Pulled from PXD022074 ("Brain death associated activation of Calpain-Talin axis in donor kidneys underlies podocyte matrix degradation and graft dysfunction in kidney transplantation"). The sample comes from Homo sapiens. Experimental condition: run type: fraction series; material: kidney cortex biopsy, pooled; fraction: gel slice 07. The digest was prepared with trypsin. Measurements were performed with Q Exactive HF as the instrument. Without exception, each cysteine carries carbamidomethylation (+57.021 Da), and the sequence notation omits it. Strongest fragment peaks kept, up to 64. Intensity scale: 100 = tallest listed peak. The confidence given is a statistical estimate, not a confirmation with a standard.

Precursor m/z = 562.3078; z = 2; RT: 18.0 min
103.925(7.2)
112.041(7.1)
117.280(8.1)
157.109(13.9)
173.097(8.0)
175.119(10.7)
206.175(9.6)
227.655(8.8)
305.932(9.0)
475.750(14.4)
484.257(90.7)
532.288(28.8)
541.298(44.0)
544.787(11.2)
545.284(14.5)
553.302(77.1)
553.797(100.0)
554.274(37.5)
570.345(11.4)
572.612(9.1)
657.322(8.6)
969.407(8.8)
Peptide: RPQGDRAPAR
Chance of being right: 0.90
Other possibilities: -
Molecular formula: C45H78N20O14 | Calculated mass: 1122.6006 Da | Cleavages seen: 3 of 9 | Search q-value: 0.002 | Protein match: Dystroglycan 1 (DAG1, Q14118) | Order taken from the database: P2-D5, R6-A9
Annotation: 175.119 -> y1 | 570.345 -> y5 | 484.257 -> y9^2 | 554.274 -> b5 | 157.109 -> y1-H2O | 475.750 -> y9-NH3^2 | 553.302 -> parent-H2O^2 | 553.797 -> parent-NH3^2